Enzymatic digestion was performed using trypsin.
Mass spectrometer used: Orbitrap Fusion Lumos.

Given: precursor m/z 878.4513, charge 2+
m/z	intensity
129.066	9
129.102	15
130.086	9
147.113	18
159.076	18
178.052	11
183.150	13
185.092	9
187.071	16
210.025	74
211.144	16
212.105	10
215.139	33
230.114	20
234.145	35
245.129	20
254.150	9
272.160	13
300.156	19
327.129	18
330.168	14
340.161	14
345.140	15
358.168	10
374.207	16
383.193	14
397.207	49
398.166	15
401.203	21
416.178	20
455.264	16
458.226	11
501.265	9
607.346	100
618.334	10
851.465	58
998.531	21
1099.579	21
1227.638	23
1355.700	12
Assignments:
129.066 → GA internal
129.102 → y1-H2O
130.086 → y1-NH3
147.113 → y1
159.076 → a2
183.150 → PI-CO internal
187.071 → b2
211.144 → PI internal
212.105 → TGA-H2O internal
215.139 → IT internal
230.114 → TGA internal
234.145 → y2
245.129 → FP internal
272.160 → a3
300.156 → b3
330.168 → DIT internal
374.207 → PIY internal
383.193 → b4-H2O
397.207 → y3
401.203 → b4
455.264 → PFPI internal
458.226 → b5
607.346 → y5
851.465 → y7
998.531 → y8
1099.579 → y9
1227.638 → y11
1355.700 → y13
First choice: ADITGAGATFPFPIYSK
Estimated probability: 99%
Modified residues: none | Monoisotopic mass: 1754.8879 Da | Bonds covered: 12 of 16 | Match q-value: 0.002 | Neutral mass: 1754.888 Da | Cleavage: one end was not made by the enzyme | Order not shown by the fragments: A1-D2, G7-A8, P11-F12, P13-I14